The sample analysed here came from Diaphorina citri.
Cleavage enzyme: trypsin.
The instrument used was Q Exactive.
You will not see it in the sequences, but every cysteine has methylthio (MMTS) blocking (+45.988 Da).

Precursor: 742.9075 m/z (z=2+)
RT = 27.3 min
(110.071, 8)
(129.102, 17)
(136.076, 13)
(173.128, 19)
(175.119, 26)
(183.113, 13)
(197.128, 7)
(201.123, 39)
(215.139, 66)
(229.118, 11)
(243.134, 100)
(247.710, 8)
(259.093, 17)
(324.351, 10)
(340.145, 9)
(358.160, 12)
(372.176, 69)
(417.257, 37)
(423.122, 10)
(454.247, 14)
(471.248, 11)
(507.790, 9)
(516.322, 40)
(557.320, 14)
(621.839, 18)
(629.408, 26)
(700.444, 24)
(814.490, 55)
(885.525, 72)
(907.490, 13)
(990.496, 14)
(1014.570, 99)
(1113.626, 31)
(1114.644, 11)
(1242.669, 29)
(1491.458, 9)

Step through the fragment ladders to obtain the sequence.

The neutral mass is 1483.800 Da for the 2+ precursor at m/z 742.9075.

y series read C-terminus first; origin at water plus a proton (19.018):
y1 175.119: +156.101 = R
y 417.257: +242.138 = possibly E + L/I, or K + N (order not shown)
y 516.322: +99.065 = V
y 629.408: +113.086 = L/I
y 700.444: +71.036 = A
y 814.490: +114.046 = N
y 885.525: +71.035 = A
y 1014.570: +129.045 = E
y 1113.626: +99.056 = V
y 1242.669: +129.043 = E
Last y -> MH+ (whole peptide): 242.14 = possibly E + L/I, or K + N (order not shown)

b series read N-terminus first; origin at a proton (1.007):
b2 243.134: +242.127 = possibly E + L/I, or K + N (order not shown)
b3 372.176: +129.042 = E
b4 471.248: +99.072 = V

Together the steps give <gap 242.127>EVEANALV<gap 242.138>R, with each open stretch written as its mass. Leu and Ile weigh the same, so both are written L.

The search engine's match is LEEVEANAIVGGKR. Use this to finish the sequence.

LE accounts for the 242.127 gap (calc. 242.127).
GGK accounts for the 242.138 gap (calc. 242.138).
Its calculated mass is 1483.799 Da, and the precursor gives 1483.800.

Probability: 0.99
Labelled peaks: 175.119 (y1) | 201.123 (internal-EV-CO) | 215.139 (a2) | 229.118 (internal-EV) | 243.134 (b2) | 259.093 (internal-EE) | 358.160 (internal-EEV) | 372.176 (b3) | 417.257 (y4) | 471.248 (b4) | 507.790 (y10^2) | 516.322 (y5) | 557.320 (y11^2) | 621.839 (y12^2) | 629.408 (y6) | 700.444 (y7) | 814.490 (y8) | 885.525 (y9) | 1014.570 (y10) | 1113.626 (y11) | 1242.669 (y12)